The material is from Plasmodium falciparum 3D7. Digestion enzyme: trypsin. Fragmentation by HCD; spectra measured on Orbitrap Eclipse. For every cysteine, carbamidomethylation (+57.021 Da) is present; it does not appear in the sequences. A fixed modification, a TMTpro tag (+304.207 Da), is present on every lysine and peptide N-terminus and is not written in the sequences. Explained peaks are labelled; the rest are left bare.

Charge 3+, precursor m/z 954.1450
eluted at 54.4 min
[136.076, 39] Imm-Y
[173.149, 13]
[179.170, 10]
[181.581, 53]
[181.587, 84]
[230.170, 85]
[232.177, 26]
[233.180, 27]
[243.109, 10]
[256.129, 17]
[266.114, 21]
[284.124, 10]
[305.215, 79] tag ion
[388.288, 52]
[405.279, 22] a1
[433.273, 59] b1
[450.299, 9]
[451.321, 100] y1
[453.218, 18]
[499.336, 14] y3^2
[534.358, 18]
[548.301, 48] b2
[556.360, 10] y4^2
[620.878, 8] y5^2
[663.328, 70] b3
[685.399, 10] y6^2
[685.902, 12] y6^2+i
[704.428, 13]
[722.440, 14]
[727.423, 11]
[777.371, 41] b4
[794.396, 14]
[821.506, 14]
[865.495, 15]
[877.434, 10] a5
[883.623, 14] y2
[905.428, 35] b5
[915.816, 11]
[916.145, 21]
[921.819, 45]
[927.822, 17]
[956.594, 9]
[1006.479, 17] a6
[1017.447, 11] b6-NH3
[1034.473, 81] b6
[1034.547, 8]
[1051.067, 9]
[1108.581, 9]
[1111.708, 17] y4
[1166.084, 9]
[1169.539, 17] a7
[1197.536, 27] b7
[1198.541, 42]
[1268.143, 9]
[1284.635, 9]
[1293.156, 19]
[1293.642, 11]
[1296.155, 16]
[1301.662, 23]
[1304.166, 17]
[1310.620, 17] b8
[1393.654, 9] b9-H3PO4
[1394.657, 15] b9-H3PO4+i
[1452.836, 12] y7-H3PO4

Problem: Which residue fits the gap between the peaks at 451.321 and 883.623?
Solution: The spacing comes out at 432.302. That corresponds to lysine (K) with a TMTpro tag, residue mass 432.302.

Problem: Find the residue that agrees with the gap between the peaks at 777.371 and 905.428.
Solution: Here the gap is 128.057, a match for glutamine (Q) with its residue mass of 128.059.

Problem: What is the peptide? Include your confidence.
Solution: QDDNQEYIT[Phospho]EENNKK - almost certain

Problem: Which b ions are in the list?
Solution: b1, b2, b3, b4, b5, b6, b7 and b8.

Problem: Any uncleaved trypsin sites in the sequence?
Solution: Count: 1. Location: after K14.

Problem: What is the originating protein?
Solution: NTF2 domain-containing protein (PF3D7_1423700, Q8ILL5), residues 1345 to 1359.

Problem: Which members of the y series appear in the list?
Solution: y1, y2, y3, y4, y5 and y6.